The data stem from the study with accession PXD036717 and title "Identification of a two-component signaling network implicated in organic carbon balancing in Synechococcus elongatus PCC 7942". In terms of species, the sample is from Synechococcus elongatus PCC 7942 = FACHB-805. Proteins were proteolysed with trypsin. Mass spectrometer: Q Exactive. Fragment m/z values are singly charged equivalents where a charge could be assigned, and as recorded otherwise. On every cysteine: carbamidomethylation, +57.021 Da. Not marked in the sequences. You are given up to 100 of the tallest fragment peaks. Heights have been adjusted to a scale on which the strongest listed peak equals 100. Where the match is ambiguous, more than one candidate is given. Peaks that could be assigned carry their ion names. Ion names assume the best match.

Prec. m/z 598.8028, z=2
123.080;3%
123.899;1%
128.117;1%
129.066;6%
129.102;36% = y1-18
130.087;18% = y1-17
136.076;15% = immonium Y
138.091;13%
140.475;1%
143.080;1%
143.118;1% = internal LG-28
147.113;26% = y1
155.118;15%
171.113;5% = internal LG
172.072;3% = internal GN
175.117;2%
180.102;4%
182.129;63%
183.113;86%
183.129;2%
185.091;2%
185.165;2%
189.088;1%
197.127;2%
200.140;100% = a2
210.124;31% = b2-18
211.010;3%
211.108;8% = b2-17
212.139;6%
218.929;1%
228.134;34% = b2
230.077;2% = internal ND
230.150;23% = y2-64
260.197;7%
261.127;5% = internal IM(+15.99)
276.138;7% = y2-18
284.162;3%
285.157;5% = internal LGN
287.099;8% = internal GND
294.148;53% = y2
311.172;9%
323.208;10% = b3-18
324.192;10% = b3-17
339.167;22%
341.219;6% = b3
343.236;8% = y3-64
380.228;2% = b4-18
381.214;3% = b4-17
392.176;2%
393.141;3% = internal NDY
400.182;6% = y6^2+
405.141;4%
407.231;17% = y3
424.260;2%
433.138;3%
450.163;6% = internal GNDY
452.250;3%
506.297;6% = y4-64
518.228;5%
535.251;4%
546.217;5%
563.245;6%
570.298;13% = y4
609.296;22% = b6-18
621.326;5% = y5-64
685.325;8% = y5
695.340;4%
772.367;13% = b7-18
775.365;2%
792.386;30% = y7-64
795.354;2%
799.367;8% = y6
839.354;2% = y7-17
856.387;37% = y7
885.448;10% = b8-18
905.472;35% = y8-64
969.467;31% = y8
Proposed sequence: QVLGNDYIM(+15.99)K, secure, 99%
Mods: oxidation on M9; Calculated monoisotopic mass: 1195.5907 Da; Intensity explained: 69%; Cleavages seen: 8 of 9; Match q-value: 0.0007; Precursor neutral mass: 1195.591 Da; Order taken from the database: Q1-V2